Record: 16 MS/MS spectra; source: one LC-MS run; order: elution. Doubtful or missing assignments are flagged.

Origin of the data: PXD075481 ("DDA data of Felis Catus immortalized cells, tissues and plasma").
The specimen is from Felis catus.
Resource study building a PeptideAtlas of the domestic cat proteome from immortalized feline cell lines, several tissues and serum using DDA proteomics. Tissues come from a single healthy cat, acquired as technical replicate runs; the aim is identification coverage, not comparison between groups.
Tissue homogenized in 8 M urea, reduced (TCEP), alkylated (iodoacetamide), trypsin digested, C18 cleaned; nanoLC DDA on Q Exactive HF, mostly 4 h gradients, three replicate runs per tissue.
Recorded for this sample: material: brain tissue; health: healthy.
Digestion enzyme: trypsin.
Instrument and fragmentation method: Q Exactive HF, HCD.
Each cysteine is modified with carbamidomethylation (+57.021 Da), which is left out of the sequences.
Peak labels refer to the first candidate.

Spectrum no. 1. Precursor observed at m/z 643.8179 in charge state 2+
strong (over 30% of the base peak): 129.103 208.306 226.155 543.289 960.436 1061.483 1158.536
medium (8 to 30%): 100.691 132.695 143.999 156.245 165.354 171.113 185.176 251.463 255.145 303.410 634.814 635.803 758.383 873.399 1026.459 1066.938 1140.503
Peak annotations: 1158.536 (y11) | 543.289 (y5) | 226.155 (b2) | 960.436 (y9) | 1061.483 (y10) | 634.814 (parent-H2O++) | 758.383 (y7) | 255.145 (y2-NH3) | 873.399 (y8)
Proposed peptide: KPTSDSQPSSPR, 0.98
Modified residues: none | Cleavages seen: 6 of 11 | Taxon: Felis catus | Measured neutral mass: 1285.621 Da

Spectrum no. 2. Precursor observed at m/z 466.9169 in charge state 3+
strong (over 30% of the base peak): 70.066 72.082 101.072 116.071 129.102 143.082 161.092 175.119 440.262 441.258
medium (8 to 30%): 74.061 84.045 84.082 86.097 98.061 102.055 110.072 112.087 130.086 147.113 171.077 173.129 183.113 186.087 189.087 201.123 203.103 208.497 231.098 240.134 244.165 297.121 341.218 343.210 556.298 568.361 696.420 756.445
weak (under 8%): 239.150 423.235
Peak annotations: 440.262 (y4) | 70.066 (immonium P) | 72.082 (immonium V) | 161.092 (a2) | 101.072 (immonium Q) | 175.119 (y1) | 441.258 (y8++) | 173.129 (int. TV-CO) | 84.045 (immonium E-H2O) | 189.087 (b2) | 84.082 (immonium K-NH3) | 171.077 (b2-H2O) | 568.361 (y5) | 186.087 (int. GQ) | 231.098 (int. TE) | 556.298 (y10++) | 74.061 (immonium T) | 203.103 (int. TE-CO) | 696.420 (y6) | 201.123 (int. TV) | 112.087 (immonium R-NH3) | 183.113 (int. TV-H2O) | 102.055 (immonium E) | 343.210 (y3) | 423.235 (y4-NH3)
Proposed peptide: STVTEGQQKPPAR, 0.99
Modified residues: none | Cleavages seen: 8 of 12 | Taxon: Felis catus | Measured neutral mass: 1397.729 Da

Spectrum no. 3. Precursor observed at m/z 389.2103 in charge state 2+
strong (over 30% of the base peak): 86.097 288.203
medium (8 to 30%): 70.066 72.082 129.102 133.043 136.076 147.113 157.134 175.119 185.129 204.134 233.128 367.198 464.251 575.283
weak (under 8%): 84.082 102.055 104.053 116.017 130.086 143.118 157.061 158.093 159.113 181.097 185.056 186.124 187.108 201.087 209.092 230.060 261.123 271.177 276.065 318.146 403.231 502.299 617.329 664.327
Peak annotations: 86.097 (immonium L/I) | 157.134 (a2) | 464.251 (y4) | 204.134 (y2) | 185.129 (b2) | 70.066 (immonium P) | 136.076 (immonium Y) | 147.113 (y1) | 129.102 (y1-H2O) | 367.198 (y3) | 233.128 (int. PY-CO) | 575.283 (y5-H2O) | 84.082 (immonium K-NH3) | 102.055 (immonium E) | 130.086 (y1-NH3) | 186.124 (y2-H2O) | 261.123 (int. PY) | 318.146 (int. PYG) | 664.327 (y6) | 187.108 (y2-NH3) | 201.087 (int. AE)
Proposed peptide: LAEPYGK, 0.95
Modified residues: none | Cleavages seen: 6 of 6 | Taxon: Felis catus | Measured neutral mass: 776.406 Da

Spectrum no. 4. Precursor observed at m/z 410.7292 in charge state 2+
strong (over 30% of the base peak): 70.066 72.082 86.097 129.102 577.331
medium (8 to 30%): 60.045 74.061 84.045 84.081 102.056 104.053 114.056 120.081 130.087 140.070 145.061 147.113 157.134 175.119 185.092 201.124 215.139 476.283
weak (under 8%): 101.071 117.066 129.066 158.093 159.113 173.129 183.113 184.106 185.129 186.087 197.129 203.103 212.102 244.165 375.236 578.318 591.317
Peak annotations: 129.102 (y1-H2O) | 147.113 (y1) | 84.081 (immonium K-NH3) | 476.283 (y4) | 130.087 (y1-NH3) | 60.045 (a1) | 84.045 (immonium E-H2O) | 102.056 (immonium E)
Proposed peptide: SEKSKNK, 0.55 or MRGTISR, 0.05 or something unlisted, 0.40
Measured neutral mass: 819.444 Da

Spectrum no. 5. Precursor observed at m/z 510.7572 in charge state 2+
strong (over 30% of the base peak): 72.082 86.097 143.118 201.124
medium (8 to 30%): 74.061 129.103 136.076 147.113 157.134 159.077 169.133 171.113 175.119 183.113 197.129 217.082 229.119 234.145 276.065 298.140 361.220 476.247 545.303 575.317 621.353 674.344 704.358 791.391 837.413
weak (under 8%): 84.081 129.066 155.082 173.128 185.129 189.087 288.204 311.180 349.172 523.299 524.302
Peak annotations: 201.124 (a2) | 86.097 (immonium L/I) | 72.082 (immonium V) | 791.391 (y7) | 175.119 (y1) | 361.220 (y3) | 575.317 (y5) | 229.119 (b2) | 476.247 (y4) | 217.082 (int. SE) | 298.140 (b3-H2O) | 704.358 (y6) | 189.087 (int. SE-CO)
Proposed peptide: DLSEVDSVR picked at isotope +1, 0.90
Modified residues: none | Cleavages seen: 6 of 8 | Measured neutral mass: 1019.500 Da (M+1 peak)

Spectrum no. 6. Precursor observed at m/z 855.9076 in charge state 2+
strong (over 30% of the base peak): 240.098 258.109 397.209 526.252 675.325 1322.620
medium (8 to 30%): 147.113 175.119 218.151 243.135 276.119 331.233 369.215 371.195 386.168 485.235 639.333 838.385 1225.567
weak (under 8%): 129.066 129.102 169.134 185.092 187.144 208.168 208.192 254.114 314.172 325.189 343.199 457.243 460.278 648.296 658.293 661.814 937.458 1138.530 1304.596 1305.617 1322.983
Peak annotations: 1322.620 (y13) | 258.109 (b3-H2O) | 675.325 (y7) | 526.252 (y10++) | 838.385 (y8) | 276.119 (b3) | 485.235 (int. PSSNV) | 1225.567 (y12) | 175.119 (y1) | 371.195 (b4-H2O) | 386.168 (int. PSSN) | 1138.530 (y11) | 937.458 (y9) | 1304.596 (y13-H2O) | 185.092 (int. PS) | 661.814 (y13++) | 648.296 (int. PSSNVY) | 658.293 (y7-NH3)
Proposed peptide: SSTIPSSNVYPGGSMAR, 0.99
Modified residues: none | Cleavages seen: 9 of 16 | Taxon: Felis catus | Measured neutral mass: 1709.801 Da

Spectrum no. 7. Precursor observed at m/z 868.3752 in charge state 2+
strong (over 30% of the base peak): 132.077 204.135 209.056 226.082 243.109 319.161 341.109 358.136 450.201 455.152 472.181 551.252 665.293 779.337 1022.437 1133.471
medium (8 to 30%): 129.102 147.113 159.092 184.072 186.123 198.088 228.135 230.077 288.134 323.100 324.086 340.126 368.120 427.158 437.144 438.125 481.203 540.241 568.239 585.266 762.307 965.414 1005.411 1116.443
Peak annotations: none made
Proposed peptide: no confident match
Measured neutral mass: 1734.736 Da
Seems to contain ions of: NQDNLQGWNNTMDGK, charge 2, m/z 867.88; its peaks: 147.113 (y1) | 204.135 (y2) | 243.109 (b2) | 319.161 (y3) | 358.136 (b3) | 450.201 (y4) | 472.181 (b4) | 551.252 (y5) | 585.266 (b5) | 665.293 (y6) | 779.337 (y7) | 965.414 (y8) | 1022.437 (y9)

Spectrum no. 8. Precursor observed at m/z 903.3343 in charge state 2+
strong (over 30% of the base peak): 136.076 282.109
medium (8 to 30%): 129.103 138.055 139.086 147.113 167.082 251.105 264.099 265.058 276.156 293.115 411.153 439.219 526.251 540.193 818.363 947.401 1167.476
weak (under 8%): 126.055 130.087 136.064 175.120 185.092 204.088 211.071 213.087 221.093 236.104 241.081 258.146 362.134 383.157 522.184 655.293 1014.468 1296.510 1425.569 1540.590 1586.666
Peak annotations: none made
Proposed peptide: not identified
Measured neutral mass: 1804.654 Da

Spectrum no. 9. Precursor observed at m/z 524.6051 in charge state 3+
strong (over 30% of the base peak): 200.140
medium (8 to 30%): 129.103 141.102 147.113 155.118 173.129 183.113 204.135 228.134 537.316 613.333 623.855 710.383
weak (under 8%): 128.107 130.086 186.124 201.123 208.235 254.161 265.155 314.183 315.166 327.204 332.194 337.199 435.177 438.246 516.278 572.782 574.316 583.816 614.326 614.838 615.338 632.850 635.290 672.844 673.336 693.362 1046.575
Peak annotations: none made
Proposed peptide: not identified
Measured neutral mass: 1570.793 Da

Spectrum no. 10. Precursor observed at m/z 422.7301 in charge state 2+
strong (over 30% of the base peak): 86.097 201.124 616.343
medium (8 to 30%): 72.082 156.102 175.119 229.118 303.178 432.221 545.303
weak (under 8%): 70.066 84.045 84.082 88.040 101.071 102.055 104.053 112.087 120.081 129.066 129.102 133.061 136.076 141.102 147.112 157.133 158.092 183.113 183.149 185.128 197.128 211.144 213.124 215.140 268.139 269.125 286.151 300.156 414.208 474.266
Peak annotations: 201.124 (a2) | 86.097 (immonium L/I) | 616.343 (y5) | 303.178 (y2) | 229.118 (b2) | 175.119 (y1) | 545.303 (y4) | 432.221 (y3) | 157.133 (int. IA-CO) | 286.151 (y2-NH3) | 101.071 (immonium Q) | 185.128 (int. IA) | 158.092 (y1-NH3) | 300.156 (b3) | 84.045 (immonium E-H2O) | 88.040 (a1) | 112.087 (immonium R-NH3) | 102.055 (immonium E) | 414.208 (y3-H2O)
Proposed peptide: DIALEQR, 0.80 or something unlisted, 0.20
Measured neutral mass: 843.446 Da

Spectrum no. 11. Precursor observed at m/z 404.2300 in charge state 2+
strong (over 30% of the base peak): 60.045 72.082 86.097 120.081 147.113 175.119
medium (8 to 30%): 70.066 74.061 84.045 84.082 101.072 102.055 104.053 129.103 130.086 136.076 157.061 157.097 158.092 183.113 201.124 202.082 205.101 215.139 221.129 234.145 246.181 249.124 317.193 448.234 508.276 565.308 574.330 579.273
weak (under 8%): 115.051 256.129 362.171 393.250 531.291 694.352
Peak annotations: 86.097 (immonium L/I) | 120.081 (immonium F) | 147.113 (y1) | 60.045 (a1) | 72.082 (immonium V) | 201.124 (b2) | 130.086 (y1-NH3) | 129.103 (y1-H2O) | 183.113 (b2-H2O) | 84.082 (immonium K-NH3) | 508.276 (y4) | 246.181 (y2) | 362.171 (int. VDF) | 393.250 (y3)
Proposed peptide: SIVDFVK, 0.90
Modified residues: none | Cleavages seen: 5 of 6 | Taxon: Felis catus | Measured neutral mass: 806.445 Da

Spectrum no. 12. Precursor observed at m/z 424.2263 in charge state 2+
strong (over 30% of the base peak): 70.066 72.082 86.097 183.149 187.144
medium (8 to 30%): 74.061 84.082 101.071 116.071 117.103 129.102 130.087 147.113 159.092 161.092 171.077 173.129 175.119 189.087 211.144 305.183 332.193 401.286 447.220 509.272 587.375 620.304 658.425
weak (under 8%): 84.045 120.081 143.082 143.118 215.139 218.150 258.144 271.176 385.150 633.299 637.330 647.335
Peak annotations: 86.097 (immonium L/I) | 173.129 (a2) | 74.061 (immonium T) | 175.119 (y1) | 84.045 (immonium E-H2O) | 647.335 (y5)
Proposed peptide: SLEELTR, 0.25 or something unlisted, 0.75
Measured neutral mass: 846.438 Da

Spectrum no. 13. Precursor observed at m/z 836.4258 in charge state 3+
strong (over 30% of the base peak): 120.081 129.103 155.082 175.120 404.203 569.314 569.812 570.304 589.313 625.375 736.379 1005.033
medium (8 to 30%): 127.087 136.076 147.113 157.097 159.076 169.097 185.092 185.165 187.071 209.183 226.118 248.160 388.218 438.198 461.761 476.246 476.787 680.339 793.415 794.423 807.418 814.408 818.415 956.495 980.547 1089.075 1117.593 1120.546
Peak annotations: 129.103 (y1-H2O) | 736.379 (b6) | 589.313 (b5) | 120.081 (immonium F) | 818.415 (y7) | 147.113 (y1) | 388.218 (y4) | 1120.546 (y11)
Proposed peptide: (pyro)-QLLHNFPPDQLTSSGAPFWSGPK, 0.75 or something unlisted, 0.25
Measured neutral mass: 2506.256 Da

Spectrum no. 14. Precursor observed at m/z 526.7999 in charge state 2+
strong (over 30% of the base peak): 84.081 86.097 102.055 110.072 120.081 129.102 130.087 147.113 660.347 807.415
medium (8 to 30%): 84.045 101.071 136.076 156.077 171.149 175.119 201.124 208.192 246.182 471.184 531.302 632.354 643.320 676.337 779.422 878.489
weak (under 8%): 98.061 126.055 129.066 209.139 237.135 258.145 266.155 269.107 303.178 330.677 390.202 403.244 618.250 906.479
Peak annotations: 120.081 (immonium F) | 129.102 (y1-H2O) | 84.081 (immonium K-NH3) | 147.113 (y1) | 660.347 (b5) | 130.087 (y1-NH3) | 807.415 (b6) | 102.055 (immonium E) | 84.045 (immonium E-H2O) | 878.489 (a7) | 779.422 (a6) | 246.182 (y2) | 531.302 (b4) | 632.354 (a5) | 101.071 (immonium Q) | 643.320 (b5-NH3) | 266.155 (b4++) | 403.244 (b3) | 906.479 (b7) | 330.677 (b5++)
Proposed peptide: RVFQEFVK, 0.75 or something unlisted, 0.25
Measured neutral mass: 1051.585 Da

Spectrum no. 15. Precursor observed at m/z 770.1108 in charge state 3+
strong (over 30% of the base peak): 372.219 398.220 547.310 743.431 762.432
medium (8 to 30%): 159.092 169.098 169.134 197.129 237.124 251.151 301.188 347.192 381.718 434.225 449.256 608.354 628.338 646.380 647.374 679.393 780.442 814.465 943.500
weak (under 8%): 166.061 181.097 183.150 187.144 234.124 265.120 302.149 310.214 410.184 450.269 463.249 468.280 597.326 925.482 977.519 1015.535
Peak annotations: none made
Proposed peptide: unassigned
Measured neutral mass: 2307.311 Da

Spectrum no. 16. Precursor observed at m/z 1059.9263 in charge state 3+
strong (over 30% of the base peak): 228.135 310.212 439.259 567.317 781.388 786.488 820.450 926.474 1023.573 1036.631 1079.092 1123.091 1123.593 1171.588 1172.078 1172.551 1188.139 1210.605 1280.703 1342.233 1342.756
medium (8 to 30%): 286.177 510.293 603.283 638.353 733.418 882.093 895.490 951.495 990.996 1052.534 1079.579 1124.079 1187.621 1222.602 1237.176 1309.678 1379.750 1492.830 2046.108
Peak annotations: none made
Proposed peptide: unassigned
Measured neutral mass: 3176.757 Da